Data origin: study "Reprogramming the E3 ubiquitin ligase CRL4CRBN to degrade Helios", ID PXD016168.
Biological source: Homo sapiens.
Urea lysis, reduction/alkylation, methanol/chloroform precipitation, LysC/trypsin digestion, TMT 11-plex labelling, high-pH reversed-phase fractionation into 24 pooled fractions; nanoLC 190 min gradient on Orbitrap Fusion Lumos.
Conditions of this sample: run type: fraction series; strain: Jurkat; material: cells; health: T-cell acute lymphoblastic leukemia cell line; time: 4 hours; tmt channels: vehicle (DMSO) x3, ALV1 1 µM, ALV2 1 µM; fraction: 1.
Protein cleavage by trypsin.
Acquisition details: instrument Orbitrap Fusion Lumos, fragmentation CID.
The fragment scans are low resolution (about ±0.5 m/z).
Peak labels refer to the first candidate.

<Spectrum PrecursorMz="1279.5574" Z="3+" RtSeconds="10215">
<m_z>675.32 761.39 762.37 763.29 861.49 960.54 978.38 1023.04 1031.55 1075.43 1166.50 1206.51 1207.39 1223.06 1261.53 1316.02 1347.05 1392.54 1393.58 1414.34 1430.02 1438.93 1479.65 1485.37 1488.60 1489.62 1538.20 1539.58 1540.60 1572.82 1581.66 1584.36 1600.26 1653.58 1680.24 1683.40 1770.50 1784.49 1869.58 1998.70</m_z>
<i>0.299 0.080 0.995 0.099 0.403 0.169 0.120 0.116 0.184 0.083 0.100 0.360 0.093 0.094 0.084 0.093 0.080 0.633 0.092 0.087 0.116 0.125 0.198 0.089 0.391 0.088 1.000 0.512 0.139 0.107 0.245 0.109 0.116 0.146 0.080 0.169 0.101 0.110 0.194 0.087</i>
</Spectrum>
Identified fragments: 675.32 is y4 | 761.39 is b10-H2O^2 | 762.37 is y5 | 763.29 is y5 M+1 | 861.49 is y6 | 960.54 is y7 | 1031.55 is y8 | 1075.43 is b7 | 1206.51 is b8 | 1207.39 is b8 M+1 | 1223.06 is y20^2 | 1316.02 is y21^2 | 1392.54 is b9 | 1393.58 is b9 M+1 | 1430.02 is b22-H2O^2 | 1438.93 is b22^2 | 1479.65 is b23-H2O^2 | 1488.60 is b23^2 | 1538.20 is b24^2 | 1539.58 is b10 | 1540.60 is b10 M+1 | 1572.82 is b25-H2O^2 | 1581.66 is b25^2 | 1653.58 is b11 | 1998.70 is b14
Sequence: (tmt)-TLEDEEEMWFNTDEDDM(ox)EDGEAVVSPSDK(tmt)
P(correct): 90%
Also possible: none
Molecular formula: C155[13C]8H244N34[15N]2O66S2
Calculated mass: 3835.6494 Da
Intensity explained: 80%
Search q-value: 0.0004
Source protein: Serine/threonine-protein phosphatase 4 regulatory subunit 3A (PPP4R3A, Q6IN85)
Precursor neutral mass: 3835.650 Da
Order not shown by the fragments: T1-E7, T12-E14, D15-E21, P26-K29